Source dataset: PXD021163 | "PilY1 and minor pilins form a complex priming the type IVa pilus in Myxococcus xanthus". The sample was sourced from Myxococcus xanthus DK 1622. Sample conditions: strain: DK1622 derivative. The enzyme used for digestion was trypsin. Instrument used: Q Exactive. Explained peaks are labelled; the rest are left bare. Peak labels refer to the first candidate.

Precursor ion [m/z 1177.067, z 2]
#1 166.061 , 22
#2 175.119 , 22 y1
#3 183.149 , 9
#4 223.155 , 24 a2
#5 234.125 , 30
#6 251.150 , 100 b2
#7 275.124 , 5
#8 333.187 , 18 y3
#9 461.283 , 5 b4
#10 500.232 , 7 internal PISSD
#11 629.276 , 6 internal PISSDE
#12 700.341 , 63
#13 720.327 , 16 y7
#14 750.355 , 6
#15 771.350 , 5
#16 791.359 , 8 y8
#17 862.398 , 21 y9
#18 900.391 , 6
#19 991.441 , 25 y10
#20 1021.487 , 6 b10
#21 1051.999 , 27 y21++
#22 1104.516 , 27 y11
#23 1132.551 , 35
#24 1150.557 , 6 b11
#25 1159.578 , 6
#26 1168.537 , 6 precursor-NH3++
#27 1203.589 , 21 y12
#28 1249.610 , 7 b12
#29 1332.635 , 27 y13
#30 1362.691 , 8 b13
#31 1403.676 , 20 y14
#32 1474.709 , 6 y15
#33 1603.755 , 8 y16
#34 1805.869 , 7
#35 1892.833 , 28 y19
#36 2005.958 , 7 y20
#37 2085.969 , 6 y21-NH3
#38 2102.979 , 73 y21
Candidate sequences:
  LHPISSDEAAEVLEAAGNTDASR (0.99)
Modified residues: none
Molecular formula: C97H157N29O39
Calculated mass: 2352.1193 Da
Source protein: Uncharacterized protein (MXAN_1147, Q1DD66)
Residues whose order the peaks leave open: L1-H2, S5-D7, G17-D20, A21-S22